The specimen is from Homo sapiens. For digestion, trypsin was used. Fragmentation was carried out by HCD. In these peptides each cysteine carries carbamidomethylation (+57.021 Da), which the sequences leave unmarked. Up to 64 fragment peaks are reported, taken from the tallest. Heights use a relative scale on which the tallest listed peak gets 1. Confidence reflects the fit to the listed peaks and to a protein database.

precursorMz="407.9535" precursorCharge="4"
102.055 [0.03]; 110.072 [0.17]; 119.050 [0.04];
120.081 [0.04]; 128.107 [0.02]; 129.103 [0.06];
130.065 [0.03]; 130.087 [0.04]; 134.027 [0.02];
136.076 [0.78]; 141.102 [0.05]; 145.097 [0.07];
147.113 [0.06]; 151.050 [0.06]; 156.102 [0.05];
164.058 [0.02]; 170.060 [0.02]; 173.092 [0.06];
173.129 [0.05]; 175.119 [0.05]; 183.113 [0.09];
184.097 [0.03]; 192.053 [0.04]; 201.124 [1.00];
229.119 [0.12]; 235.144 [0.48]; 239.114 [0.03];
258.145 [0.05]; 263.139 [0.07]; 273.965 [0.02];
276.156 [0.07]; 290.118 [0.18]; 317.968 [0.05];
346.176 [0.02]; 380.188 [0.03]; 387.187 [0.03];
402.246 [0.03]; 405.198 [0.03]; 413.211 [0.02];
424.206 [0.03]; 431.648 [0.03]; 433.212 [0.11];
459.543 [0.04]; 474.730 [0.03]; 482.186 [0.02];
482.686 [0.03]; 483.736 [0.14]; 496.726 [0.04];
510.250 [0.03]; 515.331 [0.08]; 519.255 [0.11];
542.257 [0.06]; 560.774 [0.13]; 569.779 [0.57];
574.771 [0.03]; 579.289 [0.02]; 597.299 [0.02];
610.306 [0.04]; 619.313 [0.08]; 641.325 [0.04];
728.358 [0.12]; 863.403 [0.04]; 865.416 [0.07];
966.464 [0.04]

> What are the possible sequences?
DLYVTATHSVHEEK
Chance of being right: 0.99

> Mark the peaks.
imm(E) at 102.06, imm(H) at 110.07, y1-H2O at 129.10, y1-NH3 at 130.09, imm(Y) at 136.08, internal-TA-CO at 145.10, y1 at 147.11, internal-TA at 173.09, a2 at 201.12, b2 at 229.12, internal-YV-CO at 235.14, internal-TH at 239.11, y2-H2O at 258.15, internal-YV at 263.14, y2 at 276.16, y10+++ at 380.19, y3-H2O at 387.19, y3 at 405.20, y11+++ at 413.21, y7-H2O++ at 424.21, y7++ at 433.21, y8-H2O++ at 474.73, y8++ at 483.74, y9-H2O++ at 510.25, y9++ at 519.26, y4 at 542.26, y10-H2O++ at 560.77, y10++ at 569.78, y11-H2O++ at 610.31, y11++ at 619.31, y5 at 641.33, y6 at 728.36, y7 at 865.42, y8 at 966.46

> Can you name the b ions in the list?
b2.

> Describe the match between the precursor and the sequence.
Computed m/z 407.9533, giving +0.4 ppm error.

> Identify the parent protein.
Sarcoma antigen 1 (SAGE1, Q9NXZ1), residues 667 to 680.